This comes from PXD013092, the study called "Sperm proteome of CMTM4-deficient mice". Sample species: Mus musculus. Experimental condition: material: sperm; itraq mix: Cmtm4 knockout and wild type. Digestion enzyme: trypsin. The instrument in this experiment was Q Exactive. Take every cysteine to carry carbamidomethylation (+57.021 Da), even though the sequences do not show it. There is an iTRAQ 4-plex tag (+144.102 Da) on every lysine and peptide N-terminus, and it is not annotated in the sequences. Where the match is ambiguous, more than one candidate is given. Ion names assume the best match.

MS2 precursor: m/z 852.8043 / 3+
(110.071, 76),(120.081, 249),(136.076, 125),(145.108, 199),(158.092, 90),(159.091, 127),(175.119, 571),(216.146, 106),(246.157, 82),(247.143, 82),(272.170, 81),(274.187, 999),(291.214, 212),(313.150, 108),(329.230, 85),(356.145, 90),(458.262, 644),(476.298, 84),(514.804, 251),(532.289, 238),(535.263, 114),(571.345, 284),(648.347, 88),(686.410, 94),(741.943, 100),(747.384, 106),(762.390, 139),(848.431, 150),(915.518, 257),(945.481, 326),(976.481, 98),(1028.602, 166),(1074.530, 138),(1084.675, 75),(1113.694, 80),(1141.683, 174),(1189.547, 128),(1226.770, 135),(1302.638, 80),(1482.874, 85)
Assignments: 175.12 = y1, 274.19 = y2, 747.38 = y6, 848.43 = y7, 945.48 = y8, 1074.53 = y9, 1189.55 = y10, 1302.64 = y11, 216.15 = b1, 329.23 = b2, 476.30 = b3, 915.52 = b7, 458.26 = b7^2, 1028.60 = b8, 514.80 = b8^2, 1141.68 = b9, 571.35 = b9^2, 1482.87 = b12, 741.94 = b12^2, 158.09 = y1-NH3, 686.41 = b5-NH3, 1113.69 = a9, 313.15 = internal PTN, 120.08 = imm. F, 145.11 = whole tag
Call: ALFARPDLLLLDEPTNMLDVR
How sure: secure, 99%
Formula: C112[13C]3H190N29[15N]O33S
Precursor mass error: +0.3 ppm
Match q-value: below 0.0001
Species: Mus musculus
Precursor neutral mass: 2555.391 Da
Order taken from the database: A4-D7, N16-D19